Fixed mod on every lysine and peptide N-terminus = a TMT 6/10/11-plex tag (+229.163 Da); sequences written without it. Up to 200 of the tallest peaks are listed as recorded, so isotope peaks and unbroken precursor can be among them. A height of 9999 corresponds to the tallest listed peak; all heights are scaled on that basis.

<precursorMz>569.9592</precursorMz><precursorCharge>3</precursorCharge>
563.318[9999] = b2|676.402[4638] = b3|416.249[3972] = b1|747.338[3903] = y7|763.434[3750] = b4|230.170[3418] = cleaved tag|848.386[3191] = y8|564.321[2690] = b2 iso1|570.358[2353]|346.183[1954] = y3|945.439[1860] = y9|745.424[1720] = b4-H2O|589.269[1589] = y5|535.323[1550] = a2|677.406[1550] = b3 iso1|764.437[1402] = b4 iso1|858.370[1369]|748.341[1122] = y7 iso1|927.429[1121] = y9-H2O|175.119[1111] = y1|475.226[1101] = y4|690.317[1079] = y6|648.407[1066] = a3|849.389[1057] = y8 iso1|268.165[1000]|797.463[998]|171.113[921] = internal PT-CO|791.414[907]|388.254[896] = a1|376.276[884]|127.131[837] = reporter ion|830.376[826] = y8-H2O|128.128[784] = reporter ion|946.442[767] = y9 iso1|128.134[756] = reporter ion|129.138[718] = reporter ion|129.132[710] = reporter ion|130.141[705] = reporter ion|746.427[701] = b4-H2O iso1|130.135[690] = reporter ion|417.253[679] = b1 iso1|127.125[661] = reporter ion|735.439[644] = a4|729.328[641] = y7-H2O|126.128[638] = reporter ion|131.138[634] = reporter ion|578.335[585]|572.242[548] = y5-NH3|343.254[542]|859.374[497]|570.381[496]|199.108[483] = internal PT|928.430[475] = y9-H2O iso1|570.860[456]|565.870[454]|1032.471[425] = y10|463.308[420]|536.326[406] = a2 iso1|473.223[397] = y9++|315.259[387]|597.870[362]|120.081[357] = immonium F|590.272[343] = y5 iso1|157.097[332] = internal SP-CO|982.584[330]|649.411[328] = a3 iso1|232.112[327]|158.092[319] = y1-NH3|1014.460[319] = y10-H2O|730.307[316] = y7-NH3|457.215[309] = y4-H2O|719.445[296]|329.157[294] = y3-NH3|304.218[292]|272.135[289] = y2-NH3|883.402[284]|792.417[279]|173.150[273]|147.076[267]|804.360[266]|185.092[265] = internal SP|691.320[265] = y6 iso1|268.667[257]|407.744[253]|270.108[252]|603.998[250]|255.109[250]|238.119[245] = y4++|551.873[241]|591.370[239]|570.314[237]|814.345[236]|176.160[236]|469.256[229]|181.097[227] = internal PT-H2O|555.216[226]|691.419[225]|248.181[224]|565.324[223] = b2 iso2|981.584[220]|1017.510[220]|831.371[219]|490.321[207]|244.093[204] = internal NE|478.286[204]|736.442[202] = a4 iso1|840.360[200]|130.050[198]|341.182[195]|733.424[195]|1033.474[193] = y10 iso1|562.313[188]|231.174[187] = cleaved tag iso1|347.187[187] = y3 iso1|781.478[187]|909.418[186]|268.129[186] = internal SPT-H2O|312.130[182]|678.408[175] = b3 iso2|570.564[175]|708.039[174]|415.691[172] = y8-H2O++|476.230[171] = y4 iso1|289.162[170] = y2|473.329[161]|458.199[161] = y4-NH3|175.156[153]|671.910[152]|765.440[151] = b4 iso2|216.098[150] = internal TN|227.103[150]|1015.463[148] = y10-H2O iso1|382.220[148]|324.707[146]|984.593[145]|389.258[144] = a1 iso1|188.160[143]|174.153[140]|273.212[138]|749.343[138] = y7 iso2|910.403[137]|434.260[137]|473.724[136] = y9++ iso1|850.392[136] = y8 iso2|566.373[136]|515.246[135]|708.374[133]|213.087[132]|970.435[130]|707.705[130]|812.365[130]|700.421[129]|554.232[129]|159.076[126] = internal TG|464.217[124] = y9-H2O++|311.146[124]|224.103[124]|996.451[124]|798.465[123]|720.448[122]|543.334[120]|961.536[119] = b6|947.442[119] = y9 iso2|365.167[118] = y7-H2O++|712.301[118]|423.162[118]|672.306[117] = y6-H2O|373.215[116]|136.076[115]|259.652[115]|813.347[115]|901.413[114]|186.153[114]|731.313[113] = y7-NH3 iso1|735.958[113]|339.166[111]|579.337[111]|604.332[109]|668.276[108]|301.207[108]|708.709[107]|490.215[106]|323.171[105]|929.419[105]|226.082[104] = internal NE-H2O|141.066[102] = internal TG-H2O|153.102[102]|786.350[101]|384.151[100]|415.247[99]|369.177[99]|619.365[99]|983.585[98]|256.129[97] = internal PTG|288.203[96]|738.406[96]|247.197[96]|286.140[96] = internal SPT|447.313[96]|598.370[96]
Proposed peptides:
#1 WFISPTGTNEGNR (prob. 99%)
Modifications: only the fixed ones
Molecular formula: C73[13C]4H115N20[15N]O23
Share of listed intensity explained: 74%
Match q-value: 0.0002
Residues whose order the peaks leave open: none

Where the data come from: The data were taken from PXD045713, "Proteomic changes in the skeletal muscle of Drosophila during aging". The sample material stems from Drosophila melanogaster. Sample details: run type: fraction series; strain: w1118; material: thorax (skeletal muscle), male; mixed conditions: age 1 week and 8 weeks; fraction: 11. The protease used was trypsin. Tandem mass spectra were obtained on Orbitrap Fusion by means of HCD fragmentation.